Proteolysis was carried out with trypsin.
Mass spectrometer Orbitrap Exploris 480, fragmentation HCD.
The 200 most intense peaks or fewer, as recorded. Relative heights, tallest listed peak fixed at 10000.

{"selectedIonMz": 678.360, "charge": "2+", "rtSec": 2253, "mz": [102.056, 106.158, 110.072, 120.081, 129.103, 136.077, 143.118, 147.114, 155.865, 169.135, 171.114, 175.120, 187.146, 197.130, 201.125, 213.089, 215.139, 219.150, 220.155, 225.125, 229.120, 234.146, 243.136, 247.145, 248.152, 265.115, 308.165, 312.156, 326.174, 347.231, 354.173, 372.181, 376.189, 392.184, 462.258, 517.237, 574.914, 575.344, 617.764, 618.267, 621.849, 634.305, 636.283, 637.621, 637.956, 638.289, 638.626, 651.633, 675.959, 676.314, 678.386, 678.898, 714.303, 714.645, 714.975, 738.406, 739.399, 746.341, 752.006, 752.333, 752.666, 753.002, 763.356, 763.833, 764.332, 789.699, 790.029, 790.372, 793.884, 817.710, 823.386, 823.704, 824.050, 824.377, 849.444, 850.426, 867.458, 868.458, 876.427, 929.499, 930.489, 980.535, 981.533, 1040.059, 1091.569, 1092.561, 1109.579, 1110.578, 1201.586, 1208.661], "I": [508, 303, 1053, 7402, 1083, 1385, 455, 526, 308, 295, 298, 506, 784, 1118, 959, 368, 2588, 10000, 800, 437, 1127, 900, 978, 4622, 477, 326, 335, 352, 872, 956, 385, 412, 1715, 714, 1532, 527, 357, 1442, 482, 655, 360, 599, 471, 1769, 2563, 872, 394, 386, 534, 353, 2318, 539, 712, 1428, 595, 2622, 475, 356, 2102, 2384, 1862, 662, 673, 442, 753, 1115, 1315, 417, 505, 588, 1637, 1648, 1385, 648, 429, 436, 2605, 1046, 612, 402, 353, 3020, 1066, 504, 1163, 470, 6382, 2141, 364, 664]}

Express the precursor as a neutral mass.
1354.705 Da, which is the difference m/z − 1.00728 multiplied by 2.

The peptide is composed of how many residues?
11 residues long.

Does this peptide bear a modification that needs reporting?
No.

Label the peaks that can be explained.
147.114 [y1] | 234.146 [y2] | 347.231 [y3] | 462.258 [y4] | 575.344 [y5] | 738.406 [y6] | 867.458 [y7] | 980.535 [y8] | 1109.579 [y9] | 247.145 [b2] | 376.189 [b3] | 129.103 [y1-H2O] | 849.444 [y7-H2O] | 850.426 [y7-NH3] | 1091.569 [y9-H2O] | 219.150 [a2] | 201.125 [int. LS] | 215.139 [int. EL-CO] | 225.125 [int. EL-H2O] | 229.120 [int. VE] | 243.136 [int. EL] | 372.181 [int. ELE] | 392.184 [int. YLD] | 102.056 [imm E] | 120.081 [imm F] | 136.077 [imm Y] | 220.155 [a2 iso1] | 868.458 [y7 iso1] | 981.533 [y8 iso1] | 1110.578 [y9 iso1]

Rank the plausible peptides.
FVELEYLDLSK
Probability: 99%